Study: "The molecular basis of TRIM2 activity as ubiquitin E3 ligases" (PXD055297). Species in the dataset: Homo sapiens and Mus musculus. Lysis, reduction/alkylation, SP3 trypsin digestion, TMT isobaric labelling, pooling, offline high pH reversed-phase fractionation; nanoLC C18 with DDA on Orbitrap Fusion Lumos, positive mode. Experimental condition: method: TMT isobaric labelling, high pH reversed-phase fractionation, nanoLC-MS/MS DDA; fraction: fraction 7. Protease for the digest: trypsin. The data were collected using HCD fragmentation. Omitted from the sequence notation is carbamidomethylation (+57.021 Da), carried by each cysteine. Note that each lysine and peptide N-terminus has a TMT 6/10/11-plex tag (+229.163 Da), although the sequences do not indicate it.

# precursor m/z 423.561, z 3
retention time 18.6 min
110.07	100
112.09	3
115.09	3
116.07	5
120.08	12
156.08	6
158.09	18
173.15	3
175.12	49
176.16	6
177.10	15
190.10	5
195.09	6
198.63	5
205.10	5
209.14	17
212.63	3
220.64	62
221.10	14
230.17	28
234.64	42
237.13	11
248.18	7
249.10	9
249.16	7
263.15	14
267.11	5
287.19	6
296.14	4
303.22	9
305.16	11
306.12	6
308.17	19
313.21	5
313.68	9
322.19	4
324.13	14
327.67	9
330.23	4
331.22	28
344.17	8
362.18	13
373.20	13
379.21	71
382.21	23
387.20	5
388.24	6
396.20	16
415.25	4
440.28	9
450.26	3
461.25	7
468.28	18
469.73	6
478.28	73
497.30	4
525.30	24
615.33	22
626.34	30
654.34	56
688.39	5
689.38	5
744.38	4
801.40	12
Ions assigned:
175.12: y1 +R
322.19: y2 +F
379.21: y3 +G
478.28: y4 +V
615.33: y5 +H
308.17: y5++
744.38: y6 +E
801.40: y7 +G
469.73: y8++ +H
331.22: b1 +T
468.28: b2 +H
234.64: b2++
525.30: b3 +G
263.15: b3++
654.34: b4 +E
327.67: b4++
396.20: b5++ +H
158.09: y1-NH3
305.16: y2-NH3
362.18: y3-NH3
461.25: y4-NH3
450.26: b2-H2O
387.20: b5-H2O++
303.22: a1
440.28: a2
497.30: a3
626.34: a4
177.10: internal-GF-CO
195.09: internal-HG
205.10: internal-GF
209.14: internal-HV-CO
237.13: internal-HV
249.10: internal-EH-H2O
267.11: internal-EH
306.12: internal-HGE-H2O
324.13: internal-HGE
110.07: immonium H
112.09: immonium R-NH3
120.08: immonium F
230.17: whole tag
Likeliest peptide: THGEHVGFR 99%
PTMs: only the fixed ones
Formula: C53[13C]4H86N17[15N]O15
Theoretical neutral mass: 1267.6625 Da
Intensity explained: 79%
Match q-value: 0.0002
Measured neutral mass: 1267.661 Da